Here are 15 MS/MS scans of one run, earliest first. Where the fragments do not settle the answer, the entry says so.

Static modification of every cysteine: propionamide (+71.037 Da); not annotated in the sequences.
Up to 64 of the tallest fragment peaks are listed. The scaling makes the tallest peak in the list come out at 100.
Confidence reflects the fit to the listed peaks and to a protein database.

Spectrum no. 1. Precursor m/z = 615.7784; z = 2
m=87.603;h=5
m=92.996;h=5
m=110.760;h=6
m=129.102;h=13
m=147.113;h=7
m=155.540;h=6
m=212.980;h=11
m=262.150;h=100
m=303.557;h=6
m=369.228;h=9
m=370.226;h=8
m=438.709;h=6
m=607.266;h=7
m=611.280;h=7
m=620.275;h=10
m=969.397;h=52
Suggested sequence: GYRQDAYDSR - about even
Observed mass: 1229.542 Da
Assigned peaks: 262.150 -> y_2 | 969.397 -> b_8 | 620.275 -> b_5 | 607.266 -> precursor-NH3++ | 611.280 -> y_5

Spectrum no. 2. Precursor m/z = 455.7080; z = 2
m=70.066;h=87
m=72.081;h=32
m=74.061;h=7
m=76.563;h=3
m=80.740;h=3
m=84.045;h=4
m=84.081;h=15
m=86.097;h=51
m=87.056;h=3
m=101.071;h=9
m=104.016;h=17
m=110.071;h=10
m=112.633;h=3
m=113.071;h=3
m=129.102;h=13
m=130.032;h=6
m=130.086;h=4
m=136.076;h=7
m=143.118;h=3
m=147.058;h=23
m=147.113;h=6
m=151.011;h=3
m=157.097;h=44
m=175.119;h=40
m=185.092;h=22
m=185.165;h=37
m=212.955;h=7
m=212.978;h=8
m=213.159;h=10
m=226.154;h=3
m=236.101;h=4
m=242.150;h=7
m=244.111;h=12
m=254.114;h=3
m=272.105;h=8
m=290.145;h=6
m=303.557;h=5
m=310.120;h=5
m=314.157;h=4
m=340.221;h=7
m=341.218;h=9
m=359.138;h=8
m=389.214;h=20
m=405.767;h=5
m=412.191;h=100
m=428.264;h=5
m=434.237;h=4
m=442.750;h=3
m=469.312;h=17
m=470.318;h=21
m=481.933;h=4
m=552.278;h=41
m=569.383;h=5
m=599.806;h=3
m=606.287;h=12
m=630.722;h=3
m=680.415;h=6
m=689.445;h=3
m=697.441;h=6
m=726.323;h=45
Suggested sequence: SPCYVDR - almost certain
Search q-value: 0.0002
Protein: Aldehyde dehydrogenase family 3 member A2 (ALDH3A2, A0A3Q1LJ52)
Position in protein: 257-263
Observed mass: 909.401 Da
Assigned peaks: 412.191 -> y_6++ | 70.066 -> immonium P | 726.323 -> y_5 | 157.097 -> a_2 | 552.278 -> y_4 | 175.119 -> y_1 | 72.081 -> immonium V | 185.092 -> b_2 | 389.214 -> y_3 | 244.111 -> internal-PC-CO | 272.105 -> internal-PC | 359.138 -> b_3 | 136.076 -> immonium Y | 290.145 -> y_2

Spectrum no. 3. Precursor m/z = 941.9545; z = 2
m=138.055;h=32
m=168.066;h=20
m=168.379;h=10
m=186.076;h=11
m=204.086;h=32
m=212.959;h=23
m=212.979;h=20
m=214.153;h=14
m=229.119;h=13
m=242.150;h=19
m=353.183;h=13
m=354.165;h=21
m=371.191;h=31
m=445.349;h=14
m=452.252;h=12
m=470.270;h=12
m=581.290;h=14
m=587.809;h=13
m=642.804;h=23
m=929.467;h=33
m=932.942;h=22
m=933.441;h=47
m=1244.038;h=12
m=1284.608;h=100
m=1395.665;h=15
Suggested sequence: QLEVEPEEPEGENKQK - highly likely
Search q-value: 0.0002
Protein: Lon protease homolog, mitochondrial (LONP1, Q59HJ6)
Position in protein: 220-235
Observed mass: 1881.894 Da
Assigned peaks: 1284.608 -> y_11 | 933.441 -> precursor-NH3++ | 929.467 -> y_8 | 371.191 -> b_3 | 642.804 -> y_11++ | 932.942 -> precursor-H2O++ | 354.165 -> b_3-NH3 | 242.150 -> b_2 | 581.290 -> b_5-H2O | 214.153 -> a_2 | 229.119 -> internal-EV | 353.183 -> b_3-H2O | 452.252 -> b_4-H2O

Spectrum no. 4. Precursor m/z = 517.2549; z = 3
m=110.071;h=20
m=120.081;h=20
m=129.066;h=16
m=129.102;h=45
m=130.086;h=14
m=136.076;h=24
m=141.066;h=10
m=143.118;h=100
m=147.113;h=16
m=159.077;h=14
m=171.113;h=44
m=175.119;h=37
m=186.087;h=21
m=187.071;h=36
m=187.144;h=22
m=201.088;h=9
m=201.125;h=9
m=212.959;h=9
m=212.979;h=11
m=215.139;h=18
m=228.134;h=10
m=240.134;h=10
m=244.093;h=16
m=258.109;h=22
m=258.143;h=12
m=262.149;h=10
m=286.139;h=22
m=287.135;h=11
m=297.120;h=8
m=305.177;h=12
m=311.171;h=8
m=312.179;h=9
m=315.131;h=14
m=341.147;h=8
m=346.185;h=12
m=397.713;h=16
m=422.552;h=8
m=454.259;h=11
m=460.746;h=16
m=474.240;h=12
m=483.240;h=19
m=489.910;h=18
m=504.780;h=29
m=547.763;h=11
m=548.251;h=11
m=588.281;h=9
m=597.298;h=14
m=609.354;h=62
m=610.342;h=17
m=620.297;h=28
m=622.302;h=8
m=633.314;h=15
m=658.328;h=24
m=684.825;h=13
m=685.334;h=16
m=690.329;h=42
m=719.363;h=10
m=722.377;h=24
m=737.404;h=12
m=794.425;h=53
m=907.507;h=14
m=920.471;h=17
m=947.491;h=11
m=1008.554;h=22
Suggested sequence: AVDAVM(ox)DLVHHGNR - almost certain
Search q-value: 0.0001
Protein: Cysteine--tRNA ligase, mitochondrial (CARS2, Q2KIF8)
Position in protein: 411-424
Observed mass: 1548.743 Da
Assigned peaks: 143.118 -> a_2 | 171.113 -> b_2 | 690.329 -> y_12++ | 175.119 -> y_1 | 620.297 -> y_5 | 658.328 -> y_12-CH4SO++ | 286.139 -> b_3 | 110.071 -> immonium H | 483.240 -> y_4 | 597.298 -> y_10++ | 258.143 -> a_3 | 346.185 -> y_3 | 474.240 -> y_8++ | 547.763 -> y_9++ | 947.491 -> y_8 | 719.363 -> y_6 | 588.281 -> y_10-H2O++ | 622.302 -> b_12-H2O++
Apparently also in the isolation window: AGGEAGVTLGQPHLSR/3 at m/z 517.27, with 129.066 -> b_2 | 186.087 -> b_3 | 262.149 -> y_2 | 315.131 -> b_4 | 737.404 -> y_6 | 794.425 -> y_7 | 907.507 -> y_8 | 1008.554 -> y_9

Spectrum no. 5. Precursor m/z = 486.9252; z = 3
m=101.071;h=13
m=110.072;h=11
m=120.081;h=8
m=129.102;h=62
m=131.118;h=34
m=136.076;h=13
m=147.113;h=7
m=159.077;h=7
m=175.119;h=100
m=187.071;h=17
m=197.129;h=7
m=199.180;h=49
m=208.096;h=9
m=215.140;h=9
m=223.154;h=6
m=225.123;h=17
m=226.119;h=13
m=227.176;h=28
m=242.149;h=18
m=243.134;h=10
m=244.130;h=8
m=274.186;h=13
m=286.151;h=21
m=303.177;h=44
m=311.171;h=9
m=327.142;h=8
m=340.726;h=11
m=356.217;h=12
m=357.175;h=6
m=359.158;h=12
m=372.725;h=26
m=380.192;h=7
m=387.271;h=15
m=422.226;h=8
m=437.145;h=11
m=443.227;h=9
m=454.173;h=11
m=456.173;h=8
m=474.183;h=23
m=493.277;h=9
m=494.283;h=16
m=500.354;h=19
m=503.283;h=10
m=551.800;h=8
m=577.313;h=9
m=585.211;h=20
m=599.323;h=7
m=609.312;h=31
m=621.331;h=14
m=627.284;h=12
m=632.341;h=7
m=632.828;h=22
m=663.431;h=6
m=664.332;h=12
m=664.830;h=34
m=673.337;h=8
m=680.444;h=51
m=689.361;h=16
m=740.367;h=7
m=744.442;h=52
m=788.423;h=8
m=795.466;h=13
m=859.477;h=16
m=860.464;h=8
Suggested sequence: LQDDKDPM(ox)LIVR - almost certain
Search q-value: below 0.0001
Protein: Single Ig and TIR domain containing (SIGIRR, A0A3Q1LRV5)
Position in protein: 417-428
Observed mass: 1457.754 Da
Assigned peaks: 175.119 -> y_1 | 744.442 -> y_6 | 680.444 -> y_6-CH4SO | 664.830 -> y_11-NH3++ | 609.312 -> y_10++ | 372.725 -> y_6++ | 474.183 -> internal-DDKD | 500.354 -> y_4 | 242.149 -> b_2 | 225.123 -> b_2-NH3 | 494.283 -> y_8++ | 387.271 -> y_3 | 101.071 -> immonium Q | 274.186 -> y_2 | 795.466 -> y_7-CH4SO | 664.332 -> y_11-H2O++ | 359.158 -> internal-DDK | 340.726 -> y_6-CH4SO++ | 577.313 -> y_10-CH4SO++ | 551.800 -> y_9++ | 673.337 -> y_11++ | 357.175 -> b_3

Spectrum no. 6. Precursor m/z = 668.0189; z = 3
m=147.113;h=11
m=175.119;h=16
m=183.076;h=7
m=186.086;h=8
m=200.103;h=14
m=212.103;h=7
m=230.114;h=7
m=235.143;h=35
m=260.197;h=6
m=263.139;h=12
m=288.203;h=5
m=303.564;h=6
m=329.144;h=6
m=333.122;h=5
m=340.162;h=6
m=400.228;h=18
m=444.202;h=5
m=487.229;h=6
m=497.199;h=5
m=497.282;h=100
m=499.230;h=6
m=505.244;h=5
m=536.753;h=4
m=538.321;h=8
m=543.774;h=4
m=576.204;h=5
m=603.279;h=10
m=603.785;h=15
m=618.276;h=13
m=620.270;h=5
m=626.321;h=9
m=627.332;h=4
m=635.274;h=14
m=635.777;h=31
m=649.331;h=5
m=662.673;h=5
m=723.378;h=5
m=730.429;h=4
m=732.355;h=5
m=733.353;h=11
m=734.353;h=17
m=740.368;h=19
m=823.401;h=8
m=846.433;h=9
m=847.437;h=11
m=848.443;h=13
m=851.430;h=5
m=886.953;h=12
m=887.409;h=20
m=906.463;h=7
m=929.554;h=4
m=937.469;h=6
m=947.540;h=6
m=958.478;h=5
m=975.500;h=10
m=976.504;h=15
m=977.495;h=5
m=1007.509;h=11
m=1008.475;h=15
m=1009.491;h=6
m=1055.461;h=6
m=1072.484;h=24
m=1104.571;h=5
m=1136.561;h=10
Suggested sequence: KTADAASGQNEAKLDEILK - highly likely
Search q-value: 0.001
Protein: Coronin (CORO1C, A0AAA9SY31)
Position in protein: 467-485
Observed mass: 2001.035 Da
Assigned peaks: 886.953 -> y_17++ | 147.113 -> y_1 | 260.197 -> y_2 | 937.469 -> y_18++ | 1055.461 -> b_11-H2O | 851.430 -> y_16++ | 929.554 -> y_8 | 730.429 -> y_6

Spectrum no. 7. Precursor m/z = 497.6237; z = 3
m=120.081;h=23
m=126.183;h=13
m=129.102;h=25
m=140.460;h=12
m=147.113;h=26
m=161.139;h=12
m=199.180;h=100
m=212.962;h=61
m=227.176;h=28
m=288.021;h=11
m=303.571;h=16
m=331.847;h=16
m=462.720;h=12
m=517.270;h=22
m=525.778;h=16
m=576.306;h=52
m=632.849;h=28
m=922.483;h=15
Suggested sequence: LIITQEGNKFTVK - highly likely
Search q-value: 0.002
Protein: Fatty acid-binding protein, intestinal (FABP2, Q56JX9)
Position in protein: 39-51
Observed mass: 1489.849 Da
Assigned peaks: 199.180 -> a_2 | 576.306 -> y_10++ | 227.176 -> b_2 | 632.849 -> y_11++ | 147.113 -> y_1 | 129.102 -> y_1-H2O | 120.081 -> immonium F | 517.270 -> y_9-NH3++ | 525.778 -> y_9++ | 922.483 -> y_8

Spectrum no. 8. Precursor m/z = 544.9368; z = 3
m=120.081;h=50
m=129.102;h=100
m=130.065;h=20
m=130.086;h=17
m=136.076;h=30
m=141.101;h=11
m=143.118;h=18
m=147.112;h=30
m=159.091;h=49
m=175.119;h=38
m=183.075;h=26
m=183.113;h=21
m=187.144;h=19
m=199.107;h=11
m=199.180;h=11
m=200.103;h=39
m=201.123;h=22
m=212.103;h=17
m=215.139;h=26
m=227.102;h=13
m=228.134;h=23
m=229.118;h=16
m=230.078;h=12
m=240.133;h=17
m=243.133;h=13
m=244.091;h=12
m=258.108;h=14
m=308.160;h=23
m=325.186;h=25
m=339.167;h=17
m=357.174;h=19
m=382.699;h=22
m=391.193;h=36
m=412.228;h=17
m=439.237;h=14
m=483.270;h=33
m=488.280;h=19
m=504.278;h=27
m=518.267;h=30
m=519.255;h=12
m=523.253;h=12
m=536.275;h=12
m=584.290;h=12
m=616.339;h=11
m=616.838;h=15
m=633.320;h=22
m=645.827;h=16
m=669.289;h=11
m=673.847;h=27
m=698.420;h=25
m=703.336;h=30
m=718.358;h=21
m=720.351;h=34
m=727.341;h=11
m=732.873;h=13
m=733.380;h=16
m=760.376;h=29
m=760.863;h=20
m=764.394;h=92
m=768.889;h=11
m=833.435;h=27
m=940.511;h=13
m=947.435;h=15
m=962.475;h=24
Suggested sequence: LNDAEKELSEISER - highly likely
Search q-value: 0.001
Protein: Solute carrier family 4 member 1 adaptor protein (SLC4A1AP, F1MR50)
Position in protein: 451-464
Observed mass: 1631.789 Da
Assigned peaks: 175.119 -> y_1 | 391.193 -> y_3 | 720.351 -> y_6 | 703.336 -> y_12++ | 504.278 -> y_4 | 833.435 -> y_7 | 962.475 -> y_8 | 228.134 -> b_2 | 308.160 -> y_5-H2O++ | 633.320 -> y_5 | 645.827 -> y_11++
Apparently also in the isolation window: QEVPSWLENM(ox)AYEHHYK/4 at m/z 545.00, with 147.112 -> y_1 | 258.108 -> b_2 | 357.174 -> b_3 | 584.290 -> y_4 | 727.341 -> b_6 | 947.435 -> y_7

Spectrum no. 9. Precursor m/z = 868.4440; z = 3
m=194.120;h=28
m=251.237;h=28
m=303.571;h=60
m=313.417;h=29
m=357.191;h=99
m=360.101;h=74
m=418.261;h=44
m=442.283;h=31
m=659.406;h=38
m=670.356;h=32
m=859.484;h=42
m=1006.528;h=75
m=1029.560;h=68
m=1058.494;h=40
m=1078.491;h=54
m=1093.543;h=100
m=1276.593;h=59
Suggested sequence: VAWINGKQEEGANLSM(ox)EALQASLK - highly likely
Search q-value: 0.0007
Protein: Solute carrier family 22 member 6 (SLC22A6, Q864Z3)
Position in protein: 291-314
Observed mass: 2602.310 Da
Assigned peaks: 1093.543 -> y_10 | 357.191 -> b_3 | 1006.528 -> y_9 | 418.261 -> y_4 | 859.484 -> y_8 | 659.406 -> y_6

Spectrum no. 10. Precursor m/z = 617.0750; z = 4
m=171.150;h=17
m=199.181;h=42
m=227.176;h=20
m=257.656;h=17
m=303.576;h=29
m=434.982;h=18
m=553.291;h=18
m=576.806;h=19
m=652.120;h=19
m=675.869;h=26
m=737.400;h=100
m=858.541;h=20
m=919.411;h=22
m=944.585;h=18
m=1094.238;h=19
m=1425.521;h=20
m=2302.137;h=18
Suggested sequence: LIEESSIDEVVVTNTVPHEVQK - about even
Observed mass: 2464.271 Da
Assigned peaks: 737.400 -> y_6 | 199.181 -> a_2 | 675.869 -> y_12++ | 227.176 -> b_2 | 576.806 -> y_10++ | 2302.137 -> b_21-NH3

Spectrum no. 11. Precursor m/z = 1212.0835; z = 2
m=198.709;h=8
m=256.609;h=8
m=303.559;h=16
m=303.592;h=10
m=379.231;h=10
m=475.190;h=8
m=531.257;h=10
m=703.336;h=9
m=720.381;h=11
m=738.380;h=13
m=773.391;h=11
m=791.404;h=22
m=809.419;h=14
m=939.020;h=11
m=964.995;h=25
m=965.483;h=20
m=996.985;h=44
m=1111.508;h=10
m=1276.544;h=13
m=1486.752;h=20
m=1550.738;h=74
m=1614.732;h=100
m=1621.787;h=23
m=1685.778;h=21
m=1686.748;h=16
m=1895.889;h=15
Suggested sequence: ATSNGPPLAPLQTFTDEEM(ox)M(ox)IK - about even
Observed mass: 2422.152 Da
Assigned peaks: 1614.732 -> y_13 | 1550.738 -> y_13-CH4SO | 996.985 -> y_17++ | 1621.787 -> y_14-CH4SO | 791.404 -> b_9-H2O | 1685.778 -> y_14 | 809.419 -> b_9 | 1276.544 -> y_10 | 738.380 -> b_8 | 379.231 -> internal-PPLA

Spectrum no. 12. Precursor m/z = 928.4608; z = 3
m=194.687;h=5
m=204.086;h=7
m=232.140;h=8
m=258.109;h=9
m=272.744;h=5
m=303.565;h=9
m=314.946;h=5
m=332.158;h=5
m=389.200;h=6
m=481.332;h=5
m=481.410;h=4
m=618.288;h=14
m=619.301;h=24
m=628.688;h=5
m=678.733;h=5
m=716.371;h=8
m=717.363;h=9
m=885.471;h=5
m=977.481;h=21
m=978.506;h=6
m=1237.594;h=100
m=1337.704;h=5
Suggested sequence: TSSISGPLSPAYTGQVPYNFNQLEGR - about even
Observed mass: 2782.361 Da
Assigned peaks: 1237.594 -> y_10 | 619.301 -> y_10++ | 977.481 -> y_8 | 618.288 -> internal-PAYTGQ | 258.109 -> b_3-H2O | 232.140 -> y_2 | 716.371 -> y_6 | 389.200 -> b_4 | 332.158 -> internal-PAY

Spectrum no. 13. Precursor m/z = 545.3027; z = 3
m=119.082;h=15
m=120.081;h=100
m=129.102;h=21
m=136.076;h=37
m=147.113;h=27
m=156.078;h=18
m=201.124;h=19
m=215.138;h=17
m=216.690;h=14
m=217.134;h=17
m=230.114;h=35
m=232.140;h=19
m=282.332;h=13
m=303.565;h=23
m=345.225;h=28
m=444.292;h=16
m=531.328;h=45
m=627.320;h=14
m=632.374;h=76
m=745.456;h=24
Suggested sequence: TQASLSGPFLTSVLGR - highly likely
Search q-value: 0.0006
Protein: Transcobalamin-2 (TCN2, Q9XSC9)
Position in protein: 377-392
Observed mass: 1632.886 Da
Assigned peaks: 120.081 -> immonium F | 632.374 -> y_6 | 531.328 -> y_5 | 230.114 -> b_2 | 345.225 -> y_3 | 745.456 -> y_7 | 232.140 -> y_2 | 201.124 -> internal-SL | 215.138 -> internal-LT | 444.292 -> y_4

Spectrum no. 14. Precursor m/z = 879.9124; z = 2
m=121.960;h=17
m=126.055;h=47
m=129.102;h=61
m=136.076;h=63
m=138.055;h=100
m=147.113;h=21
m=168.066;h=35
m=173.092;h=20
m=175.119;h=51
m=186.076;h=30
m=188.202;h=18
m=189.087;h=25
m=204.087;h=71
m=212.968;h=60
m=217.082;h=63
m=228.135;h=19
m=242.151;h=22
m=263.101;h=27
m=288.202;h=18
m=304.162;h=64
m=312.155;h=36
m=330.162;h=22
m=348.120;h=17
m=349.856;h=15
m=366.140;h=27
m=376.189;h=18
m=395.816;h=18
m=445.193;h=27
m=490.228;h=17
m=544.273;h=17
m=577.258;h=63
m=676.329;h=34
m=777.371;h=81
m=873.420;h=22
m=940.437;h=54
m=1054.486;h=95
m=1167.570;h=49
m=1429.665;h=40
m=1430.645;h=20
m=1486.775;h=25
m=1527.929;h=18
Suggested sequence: DTIDFLNYTVSADER - almost certain
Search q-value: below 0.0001
Protein: Epidermal growth factor receptor kinase substrate 8 (EPS8, A0A3Q1M2P8)
Position in protein: 431-445
Observed mass: 1757.810 Da
Assigned peaks: 1054.486 -> y_9 | 777.371 -> y_7 | 304.162 -> y_2 | 577.258 -> y_5 | 217.082 -> b_2 | 136.076 -> immonium Y | 940.437 -> y_8 | 175.119 -> y_1 | 1167.570 -> y_10 | 1429.665 -> y_12 | 312.155 -> b_3-H2O | 676.329 -> y_6 | 263.101 -> internal-DF | 445.193 -> b_4 | 189.087 -> a_2 | 330.162 -> b_3 | 228.135 -> internal-LN | 376.189 -> internal-IDF | 490.228 -> y_4

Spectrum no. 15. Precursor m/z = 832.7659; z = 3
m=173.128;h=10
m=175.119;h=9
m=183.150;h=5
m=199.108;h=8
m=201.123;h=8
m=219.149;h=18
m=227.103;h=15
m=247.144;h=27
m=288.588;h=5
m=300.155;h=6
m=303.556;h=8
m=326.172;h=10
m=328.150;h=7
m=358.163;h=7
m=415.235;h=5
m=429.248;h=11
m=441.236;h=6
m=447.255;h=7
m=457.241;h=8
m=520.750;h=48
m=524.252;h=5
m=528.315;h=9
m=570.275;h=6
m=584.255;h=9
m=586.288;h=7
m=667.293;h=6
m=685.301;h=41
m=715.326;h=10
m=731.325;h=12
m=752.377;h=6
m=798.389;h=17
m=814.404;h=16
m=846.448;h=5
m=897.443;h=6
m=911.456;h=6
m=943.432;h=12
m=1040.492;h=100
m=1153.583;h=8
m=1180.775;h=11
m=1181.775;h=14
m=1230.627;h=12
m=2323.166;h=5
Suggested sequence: VFVSLPTELEDLIPEVEEFYK - highly likely
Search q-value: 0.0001
Protein: Cullin-5 (CUL5, A0A3Q1MXH0)
Position in protein: 559-579
Observed mass: 2495.276 Da
Assigned peaks: 1040.492 -> y_8 | 520.750 -> y_8++ | 685.301 -> internal-PTELED | 247.144 -> b_2 | 219.149 -> a_2 | 814.404 -> y_6 | 227.103 -> internal-PE | 1230.627 -> b_11 | 943.432 -> y_7 | 731.325 -> internal-PEVEEF | 173.128 -> internal-SL-CO | 715.326 -> y_5 | 326.172 -> internal-PEV | 584.255 -> internal-PEVEE | 528.315 -> b_5-H2O | 1153.583 -> y_9 | 201.123 -> internal-SL | 199.108 -> internal-PT | 457.241 -> y_3 | 358.163 -> y_5++ | 328.150 -> internal-PTE | 586.288 -> y_4 | 570.275 -> internal-PTELE | 441.236 -> internal-LPTE | 415.235 -> b_4-H2O

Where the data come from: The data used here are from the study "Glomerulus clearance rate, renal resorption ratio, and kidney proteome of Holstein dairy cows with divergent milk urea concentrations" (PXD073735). Sample organism: Bos taurus. Sample details: strain: German Holstein; material: kidney cortex and medulla; medium: total mixed ration, 15% crude protein. The sample was digested using trypsin. Note that the instrument was Q Exactive HF.